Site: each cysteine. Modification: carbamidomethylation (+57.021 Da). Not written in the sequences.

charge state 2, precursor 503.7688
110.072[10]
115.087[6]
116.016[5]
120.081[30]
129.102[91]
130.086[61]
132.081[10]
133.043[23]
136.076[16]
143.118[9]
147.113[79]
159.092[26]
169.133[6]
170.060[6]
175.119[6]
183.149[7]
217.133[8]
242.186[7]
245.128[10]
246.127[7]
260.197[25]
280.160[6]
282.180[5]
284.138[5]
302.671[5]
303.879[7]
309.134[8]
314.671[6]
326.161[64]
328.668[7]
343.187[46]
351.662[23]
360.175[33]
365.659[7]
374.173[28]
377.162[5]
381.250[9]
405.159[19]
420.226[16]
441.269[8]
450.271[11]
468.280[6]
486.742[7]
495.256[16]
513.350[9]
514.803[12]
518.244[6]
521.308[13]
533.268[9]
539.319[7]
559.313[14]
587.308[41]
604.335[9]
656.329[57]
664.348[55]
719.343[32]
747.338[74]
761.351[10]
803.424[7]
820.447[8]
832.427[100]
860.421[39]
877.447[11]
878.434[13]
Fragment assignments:
  147.11 y1 +K
  260.20 y2 +L
  420.23 y3 +C
  664.35 y5 +PF
  820.45 y6 +R
  343.19 b2 +WR
  587.31 b4 +PF
  747.34 b5 +C
  374.17 b5^2
  860.42 b6 +L
  129.10 y1-18
  130.09 y1-17
  242.19 y2-18
  803.42 y6-17
  326.16 b2-17
  365.66 b5-17^2
  559.31 a4
  719.34 a5
  832.43 a6
  495.26 prec-17^2
  217.13 int. PF-28
  245.13 int. PF
  405.16 int. PFC
  518.24 int. PFCL
  120.08 imm(F)
  133.04 imm(C(cam))
  159.09 imm(W)
Ranking:
1. WRPFCLK - near certain, 98%
Modifications: only the fixed ones | Formula: C48H71N13O9S | Calculated monoisotopic mass: 1005.5218 Da | Intensity explained: 71% | Bond coverage: 5 of 6 | Source protein: Protein PBDC1 (PBDC1, Q9BVG4) | Position in protein: 101-107 | Residues the ladder does not order: P3-F4

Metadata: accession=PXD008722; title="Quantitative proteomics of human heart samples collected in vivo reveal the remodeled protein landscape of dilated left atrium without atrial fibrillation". Organism(s): Homo sapiens. The sample: material: right atrium biopsy; clinical group: mitral valve regurgitation; fraction: 7. Proteins were proteolysed with trypsin. Instrument used: Q Exactive. Fragmentation used: HCD.